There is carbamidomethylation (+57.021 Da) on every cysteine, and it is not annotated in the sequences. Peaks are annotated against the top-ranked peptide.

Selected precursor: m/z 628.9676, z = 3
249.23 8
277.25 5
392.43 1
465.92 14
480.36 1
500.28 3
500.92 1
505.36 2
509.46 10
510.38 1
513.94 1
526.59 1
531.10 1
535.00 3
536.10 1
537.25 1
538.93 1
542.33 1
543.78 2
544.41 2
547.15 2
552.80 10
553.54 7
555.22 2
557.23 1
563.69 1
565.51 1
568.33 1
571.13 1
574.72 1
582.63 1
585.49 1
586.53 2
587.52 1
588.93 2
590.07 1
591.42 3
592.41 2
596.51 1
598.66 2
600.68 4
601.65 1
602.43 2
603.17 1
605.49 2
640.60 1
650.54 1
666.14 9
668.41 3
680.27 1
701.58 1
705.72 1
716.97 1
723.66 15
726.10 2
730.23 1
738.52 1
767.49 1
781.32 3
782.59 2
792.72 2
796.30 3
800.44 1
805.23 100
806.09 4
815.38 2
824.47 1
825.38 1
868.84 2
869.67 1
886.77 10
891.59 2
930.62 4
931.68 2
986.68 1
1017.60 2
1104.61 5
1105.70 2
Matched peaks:
ion	m/z
y8	930.62
y8^2	465.92
y9^2 +S	509.46
y10 +S	1104.61
y10^2	552.80
y12^2 +LI	666.14
y13^2 +D	723.66
y14^2 +Y	805.23
y15^2 +Y	886.77
y15^3	591.42
b2 +LY	277.25
b4 +YD	555.22
b5 +L	668.41
b6 +I	781.32
y9-18^2	500.28
y10-18^2	543.78
a2	249.23
y8 M+1	931.68
y10 M+1	1105.70
Peptide: LYYDLISSPDIHGTYK
Chance of being right: 0.99
Modified residues: none
Calculated monoisotopic mass: 1883.9305 Da
Explained intensity: 70%
Cleavages seen: 8 of 15
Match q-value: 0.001
Source protein: Pigment epithelium-derived factor (SERPINF1, P36955)
Protein positions: 108-123
Taxon: Homo sapiens
Cleavage: one end was not made by the enzyme
Residues whose order the peaks leave open: P9-K16

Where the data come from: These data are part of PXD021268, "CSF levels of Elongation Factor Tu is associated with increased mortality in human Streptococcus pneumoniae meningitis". Sample origin: Homo sapiens. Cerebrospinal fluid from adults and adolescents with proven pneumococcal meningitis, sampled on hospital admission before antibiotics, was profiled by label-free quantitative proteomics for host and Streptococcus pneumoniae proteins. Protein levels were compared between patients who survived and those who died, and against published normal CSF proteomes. Experimental condition: material: cerebrospinal fluid; clinical group: pneumococcal meningitis; time: hospital admission, before antibiotics. The proteins underwent trypsin digestion. Acquisition: CID on LTQ Orbitrap. Expect fragment mass errors of up to 0.5 m/z.